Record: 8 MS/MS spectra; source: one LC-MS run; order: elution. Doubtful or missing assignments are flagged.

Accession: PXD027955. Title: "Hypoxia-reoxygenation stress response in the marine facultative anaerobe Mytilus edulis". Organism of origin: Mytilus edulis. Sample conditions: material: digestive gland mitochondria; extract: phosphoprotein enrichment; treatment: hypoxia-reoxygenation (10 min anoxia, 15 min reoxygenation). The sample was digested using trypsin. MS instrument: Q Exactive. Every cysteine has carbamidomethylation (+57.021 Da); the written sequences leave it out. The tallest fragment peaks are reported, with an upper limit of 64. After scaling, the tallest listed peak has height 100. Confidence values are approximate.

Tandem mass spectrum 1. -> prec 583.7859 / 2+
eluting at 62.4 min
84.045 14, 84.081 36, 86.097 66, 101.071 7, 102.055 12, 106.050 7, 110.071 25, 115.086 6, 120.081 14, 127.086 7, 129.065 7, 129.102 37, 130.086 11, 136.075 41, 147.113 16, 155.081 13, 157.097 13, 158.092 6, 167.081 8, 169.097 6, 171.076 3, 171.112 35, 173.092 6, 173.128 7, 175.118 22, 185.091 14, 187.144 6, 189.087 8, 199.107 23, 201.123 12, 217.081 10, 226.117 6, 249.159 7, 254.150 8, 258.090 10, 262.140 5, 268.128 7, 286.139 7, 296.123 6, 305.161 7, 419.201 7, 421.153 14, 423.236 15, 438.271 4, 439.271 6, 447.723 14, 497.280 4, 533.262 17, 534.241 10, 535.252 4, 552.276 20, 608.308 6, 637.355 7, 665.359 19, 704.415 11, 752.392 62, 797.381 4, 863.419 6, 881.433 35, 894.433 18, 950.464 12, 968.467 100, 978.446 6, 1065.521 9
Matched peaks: y1 175.12; y3 423.24; y4 552.28; y5 665.36; y6 752.39; y7 881.43; y8 968.47; y9 1065.52; y9²⁺ 533.26; b2 199.11; b3 286.14; y1-NH3 158.09; y2-NH3 305.16; y4-NH3 535.25; y7-H2O 863.42; y8-H2O 950.46; b3-H2O 268.13; a2 171.11; internal-PS-CO 157.10; internal-PS-H2O 167.08; internal-SL-CO 173.13; internal-PS 185.09; internal-SE-CO 189.09; internal-SL 201.12; internal-SE 217.08; imm(E-H2O) 84.05; imm(L/I) 86.10; imm(E) 102.06; imm(F) 120.08
Sequence: TPSESLQ[Deamidated]TFR
Confidence in the match: very high, 99%
Monoisotopic mass: 1165.5615 Da | Precursor mass error: -3.7 ppm | Explained intensity: 60% | Bonds covered: 8 of 9 | Protein match: Prostaglandin E synthase 2 (MEDL_3533, A0A8S3Q231) | Location: 242-251 | Taxon: Mytilus edulis

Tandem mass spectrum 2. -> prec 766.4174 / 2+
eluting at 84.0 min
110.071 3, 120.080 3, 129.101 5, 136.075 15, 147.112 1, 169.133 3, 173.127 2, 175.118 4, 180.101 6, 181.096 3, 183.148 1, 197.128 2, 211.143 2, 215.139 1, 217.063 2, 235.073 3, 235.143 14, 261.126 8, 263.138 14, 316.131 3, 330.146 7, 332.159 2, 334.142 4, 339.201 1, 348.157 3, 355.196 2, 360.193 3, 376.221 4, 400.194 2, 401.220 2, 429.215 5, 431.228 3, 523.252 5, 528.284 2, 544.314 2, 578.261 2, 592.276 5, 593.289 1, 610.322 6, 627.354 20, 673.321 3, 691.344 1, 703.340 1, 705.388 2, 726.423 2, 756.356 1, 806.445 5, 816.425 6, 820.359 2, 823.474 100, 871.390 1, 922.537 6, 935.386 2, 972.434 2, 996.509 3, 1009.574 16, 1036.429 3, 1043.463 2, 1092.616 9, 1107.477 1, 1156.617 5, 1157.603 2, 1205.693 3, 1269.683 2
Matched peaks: -
Sequence: no reliable match

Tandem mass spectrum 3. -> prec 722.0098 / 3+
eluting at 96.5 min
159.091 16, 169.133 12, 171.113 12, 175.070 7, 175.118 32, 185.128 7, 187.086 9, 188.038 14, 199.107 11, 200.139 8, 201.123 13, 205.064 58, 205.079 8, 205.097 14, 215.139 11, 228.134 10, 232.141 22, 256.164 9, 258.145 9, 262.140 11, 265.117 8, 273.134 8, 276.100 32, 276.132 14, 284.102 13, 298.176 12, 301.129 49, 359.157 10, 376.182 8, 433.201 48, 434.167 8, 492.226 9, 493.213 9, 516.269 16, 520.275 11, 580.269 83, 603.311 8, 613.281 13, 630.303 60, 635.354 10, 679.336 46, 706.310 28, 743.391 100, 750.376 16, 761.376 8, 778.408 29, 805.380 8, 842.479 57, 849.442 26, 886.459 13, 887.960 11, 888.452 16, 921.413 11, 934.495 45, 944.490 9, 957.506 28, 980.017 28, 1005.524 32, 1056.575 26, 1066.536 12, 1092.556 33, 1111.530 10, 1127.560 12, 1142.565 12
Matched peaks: y1 175.12; y2 232.14; y4 516.27; y5 630.30; y6 743.39; y8 1005.52; y9 1092.56; b2 199.11; b3 298.18; y5-NH3 613.28; a2 171.11; internal-ETQ 359.16; imm(W) 159.09
Sequence: TPVWN[Deamidated]DETQSYVLNFHGR
Confidence in the match: low, 55%
Not ruled out: TPVWNDETQSYVLNFHGR as its M+1 isotope (very low, 20%); TPVWNDETQ[Deamidated]SYVLNFHGR (very low, 15%)
The extra dalton could be deamidation or an isotope peak.
Protein match: Tubby-like protein (MEDL_50632, A0A8S3U7M8) | Location: 481-498 | Taxon: Mytilus edulis

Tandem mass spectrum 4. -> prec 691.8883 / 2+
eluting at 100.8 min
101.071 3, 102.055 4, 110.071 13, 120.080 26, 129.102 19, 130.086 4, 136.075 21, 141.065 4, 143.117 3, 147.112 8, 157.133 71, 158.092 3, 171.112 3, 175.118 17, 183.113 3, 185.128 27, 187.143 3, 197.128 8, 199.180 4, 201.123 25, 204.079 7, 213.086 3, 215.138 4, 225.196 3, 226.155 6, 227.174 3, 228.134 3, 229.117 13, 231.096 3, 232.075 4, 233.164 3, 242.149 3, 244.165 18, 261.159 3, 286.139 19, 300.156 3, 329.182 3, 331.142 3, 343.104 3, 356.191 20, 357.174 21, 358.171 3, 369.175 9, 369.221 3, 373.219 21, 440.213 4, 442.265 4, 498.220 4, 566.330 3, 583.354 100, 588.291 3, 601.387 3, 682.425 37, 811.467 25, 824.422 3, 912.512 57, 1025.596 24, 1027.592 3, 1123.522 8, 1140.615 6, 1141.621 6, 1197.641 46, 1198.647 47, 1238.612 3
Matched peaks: y1 175.12; y3 373.22; y5 583.35; y6 682.43; y7 811.47; y8 912.51; y9 1025.60; y10 1140.62; y11 1197.64; b2 185.13; b3 242.15; b4 357.17; y1-NH3 158.09; y3-NH3 356.19; y5-NH3 566.33; a2 157.13; a4 329.18; internal-IG-CO 143.12; internal-IG 171.11; internal-LT-CO 187.14; internal-VP 197.13; internal-DL-CO 201.12; internal-TE-H2O 213.09; internal-LT 215.14; internal-DL 229.12; internal-TE 231.10; internal-IGD 286.14; imm(E) 102.06; y10 M+1 1141.62; y11 M+1 1198.65
Sequence: AIGDLTEVPLPTR as its M+1 isotope
Confidence in the match: very high, 99%
Monoisotopic mass: 1380.7613 Da | Explained intensity: 75% | Bonds covered: 9 of 12 | Protein match: Anion exchange protein (MEDL_18514, A0A8S3R5U8) | Location: 390-402 | Taxon: Mytilus edulis

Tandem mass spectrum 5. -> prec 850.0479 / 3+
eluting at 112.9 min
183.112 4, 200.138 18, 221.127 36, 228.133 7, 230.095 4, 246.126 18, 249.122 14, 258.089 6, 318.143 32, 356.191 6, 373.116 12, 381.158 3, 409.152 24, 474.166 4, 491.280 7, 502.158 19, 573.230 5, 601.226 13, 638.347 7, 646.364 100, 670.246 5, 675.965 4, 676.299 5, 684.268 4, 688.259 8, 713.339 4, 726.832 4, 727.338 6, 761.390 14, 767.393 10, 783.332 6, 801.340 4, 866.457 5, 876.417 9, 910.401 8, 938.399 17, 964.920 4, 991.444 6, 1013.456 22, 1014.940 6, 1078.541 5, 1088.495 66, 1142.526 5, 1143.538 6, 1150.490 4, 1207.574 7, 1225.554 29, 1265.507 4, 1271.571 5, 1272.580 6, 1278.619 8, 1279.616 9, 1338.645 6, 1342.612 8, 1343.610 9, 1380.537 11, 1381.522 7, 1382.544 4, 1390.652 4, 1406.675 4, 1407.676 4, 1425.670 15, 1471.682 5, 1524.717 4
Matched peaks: y5 646.36; y6 761.39; y7 876.42; y8 991.44; y9 1088.50; y10 1225.55; y11 1338.65; y12 1425.67; y12²⁺ 713.34; y16²⁺ 964.92; y17²⁺ 1013.46; b2 249.12; b3 409.15; a2 221.13; a3 381.16; internal-IN-CO 200.14; internal-IN 228.13; internal-PC-CO 230.10; internal-PC 258.09; internal-PCD 373.12; internal-PCDE 502.16; internal-PCDEV 601.23; internal-PCDEVS 688.26
Sequence: TFCLPCDEVSIHPDDDPINFR as its M+1 isotope
Confidence in the match: very high, 99%
Monoisotopic mass: 2546.1206 Da | Explained intensity: 61% | Bonds covered: 12 of 20

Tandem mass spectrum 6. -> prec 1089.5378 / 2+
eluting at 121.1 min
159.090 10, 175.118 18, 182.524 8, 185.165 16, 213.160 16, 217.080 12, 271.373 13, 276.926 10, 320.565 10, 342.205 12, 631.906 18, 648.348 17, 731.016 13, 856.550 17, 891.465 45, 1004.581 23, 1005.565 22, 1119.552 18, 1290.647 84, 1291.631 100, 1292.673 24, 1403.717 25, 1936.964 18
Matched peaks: y1 175.12; y5 648.35; y8 891.47; y12 1290.65; y13 1403.72; b2 213.16; b3 342.21; a2 185.17; internal-ES 217.08
Sequence: VIESTDELGNDLSGVMTLQR as its M+1 isotope
Confidence in the match: high, 85%
Not ruled out: other (very low, 15%)
Monoisotopic mass: 2176.0682 Da | Explained intensity: 45% | Bonds covered: 7 of 19 | Protein match: Spectrin beta chain (MEDL_33066, A0A8S3SNE2) | Location: 887-906 | Taxon: Mytilus edulis

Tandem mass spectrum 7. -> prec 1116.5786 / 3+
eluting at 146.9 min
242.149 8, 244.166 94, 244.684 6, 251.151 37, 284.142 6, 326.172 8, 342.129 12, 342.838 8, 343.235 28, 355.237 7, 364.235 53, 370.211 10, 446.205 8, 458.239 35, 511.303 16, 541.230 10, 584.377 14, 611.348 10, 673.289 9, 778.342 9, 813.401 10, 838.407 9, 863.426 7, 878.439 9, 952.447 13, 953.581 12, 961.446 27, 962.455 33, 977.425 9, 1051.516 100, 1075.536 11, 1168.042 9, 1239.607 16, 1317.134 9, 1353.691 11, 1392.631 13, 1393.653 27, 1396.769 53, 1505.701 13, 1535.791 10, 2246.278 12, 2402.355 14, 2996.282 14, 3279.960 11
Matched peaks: y2 244.17; y3 343.24; y5 584.38; y8 953.58; y12 1396.77; b2 251.15; b3 364.24; b4 511.30; b7 838.41; b8 952.45; b9 1051.52; b12 1392.63; b13 1505.70; b23-NH3²⁺ 1317.13; internal-QI 242.15; internal-PDE 342.13; internal-QIQ 370.21; internal-IM[Oxidation]AN 446.21; internal-PDEIM[Oxidation]A 673.29
Sequence: LHLFPDDNVPDEIM[Oxidation]ANISDQIQQIQIVPK as its M+1 isotope
Confidence in the match: high, 85%
Not ruled out: other (very low, 15%)
Monoisotopic mass: 3345.6915 Da | Explained intensity: 61% | Bonds covered: 13 of 28 | Protein match: Large ribosomal subunit protein uL13m (MEDL_4776, A0A8S3PYX7) | Location: 123-151 | Taxon: Mytilus edulis

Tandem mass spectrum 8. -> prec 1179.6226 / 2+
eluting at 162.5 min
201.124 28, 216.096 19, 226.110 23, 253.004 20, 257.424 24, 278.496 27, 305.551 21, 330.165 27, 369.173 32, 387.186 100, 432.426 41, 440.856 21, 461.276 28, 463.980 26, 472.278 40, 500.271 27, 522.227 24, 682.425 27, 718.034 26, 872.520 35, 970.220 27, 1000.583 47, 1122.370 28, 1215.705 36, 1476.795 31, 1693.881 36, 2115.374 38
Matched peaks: y4 461.28; y8 872.52; y9 1000.58; y13 1476.80; b3 330.17; b4 387.19; b5 500.27; y15-NH3 1693.88; b4-H2O 369.17; a2 201.12; a5 472.28; internal-TN 216.10
Sequence: DITGLFSFFDTLQNALLTNVK as its M+1 isotope
Confidence in the match: high, 90%
Monoisotopic mass: 2356.2315 Da | Explained intensity: 52% | Bonds covered: 7 of 20